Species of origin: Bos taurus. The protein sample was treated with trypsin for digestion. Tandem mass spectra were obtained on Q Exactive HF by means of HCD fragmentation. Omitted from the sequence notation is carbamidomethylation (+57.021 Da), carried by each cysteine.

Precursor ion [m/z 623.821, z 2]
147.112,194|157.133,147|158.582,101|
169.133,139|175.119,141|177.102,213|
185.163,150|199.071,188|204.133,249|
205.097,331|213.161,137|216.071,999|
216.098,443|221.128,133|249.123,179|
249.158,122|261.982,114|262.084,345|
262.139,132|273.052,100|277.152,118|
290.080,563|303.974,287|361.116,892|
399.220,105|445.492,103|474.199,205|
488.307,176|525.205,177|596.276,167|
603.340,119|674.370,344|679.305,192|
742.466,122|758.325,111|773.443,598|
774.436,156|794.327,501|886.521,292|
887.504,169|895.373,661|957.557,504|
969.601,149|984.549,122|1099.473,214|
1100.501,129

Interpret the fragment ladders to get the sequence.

Neutral precursor mass: 1245.627 Da, from m/z 623.821 at charge 2+.

Reading the y ions from the C-terminus, with water plus a proton (19.018) as the start:
y1 147.112: +128.094 = K
y2 262.139: +115.027 = D
y4 488.307: +226.168 = perhaps L/I + L/I
y5 603.340: +115.033 = D
y6 674.370: +71.030 = A
y7 773.443: +99.073 = V
y8 886.521: +113.078 = L/I
y9 957.557: +71.036 = A
MH+ minus the last y ion: 289.08 = a gap that may be C(+57.02) + E (this step gives no order)

With a proton (1.007) as the starting point, the b ladder from the N-terminus reads:
b2 290.080: +289.073 = a gap that may be C(+57.02) + E (this step gives no order)
b3 361.116: +71.036 = A
b4 474.199: +113.083 = L/I

What the steps support is {289.073}ALVAD{226.168}DK; they leave the rest open. Each L may be isoleucine.

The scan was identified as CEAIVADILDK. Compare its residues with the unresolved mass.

Gap 289.073 -> C[+57.0215]E (289.073)
Gap 226.168 -> IL (226.168)
Peptide mass: 1245.627 Da (calculated).

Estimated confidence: firm, 99%
Fragment annotation:
147.112 → y1
262.084 → a2
262.139 → y2
290.080 → b2
361.116 → b3
399.220 → int IVAD
474.199 → b4
488.307 → y4
603.340 → y5
674.370 → y6
773.443 → y7
886.521 → y8
957.557 → y9